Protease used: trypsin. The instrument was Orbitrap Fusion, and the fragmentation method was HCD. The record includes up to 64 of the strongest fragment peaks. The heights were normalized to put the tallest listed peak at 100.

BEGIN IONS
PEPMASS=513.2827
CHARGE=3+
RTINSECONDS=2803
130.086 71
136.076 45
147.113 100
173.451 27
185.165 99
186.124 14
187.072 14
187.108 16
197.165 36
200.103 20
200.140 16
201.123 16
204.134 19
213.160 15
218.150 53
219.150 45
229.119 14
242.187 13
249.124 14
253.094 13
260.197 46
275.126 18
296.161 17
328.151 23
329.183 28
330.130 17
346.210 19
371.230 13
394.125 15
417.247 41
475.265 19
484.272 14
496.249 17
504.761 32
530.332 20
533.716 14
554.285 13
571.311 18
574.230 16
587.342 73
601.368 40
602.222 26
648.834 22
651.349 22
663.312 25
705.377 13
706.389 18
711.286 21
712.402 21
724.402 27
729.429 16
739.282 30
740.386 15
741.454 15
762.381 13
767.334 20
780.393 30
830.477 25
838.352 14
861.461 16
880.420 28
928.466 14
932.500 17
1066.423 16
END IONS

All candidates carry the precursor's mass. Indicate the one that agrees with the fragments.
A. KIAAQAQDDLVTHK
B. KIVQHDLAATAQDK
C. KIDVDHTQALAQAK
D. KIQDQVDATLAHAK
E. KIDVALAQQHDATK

Option C, KIDVDHTQALAQAK. Matched ions (b and y): 5 for A, 4 for B, 14 for C, 6 for D and 4 for E.

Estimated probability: 99%
Annotated peaks:
130.086 → y(1)-NH3
147.113 → y(1)
200.140 → y(2)-H2O
201.123 → y(2)-NH3
218.150 → y(2)
242.187 → b(2)
329.183 → y(3)-NH3
330.130 → int. DVD
346.210 → y(3)
417.247 → y(4)
475.265 → y(9)-H2O²⁺
484.272 → y(9)²⁺
496.249 → b(9)-NH3²⁺
504.761 → b(9)²⁺
530.332 → y(5)
554.285 → b(5)-NH3
571.311 → b(5)
601.368 → y(6)
648.834 → y(12)²⁺
705.377 → y(13)²⁺
712.402 → y(7)-NH3
729.429 → y(7)
830.477 → y(8)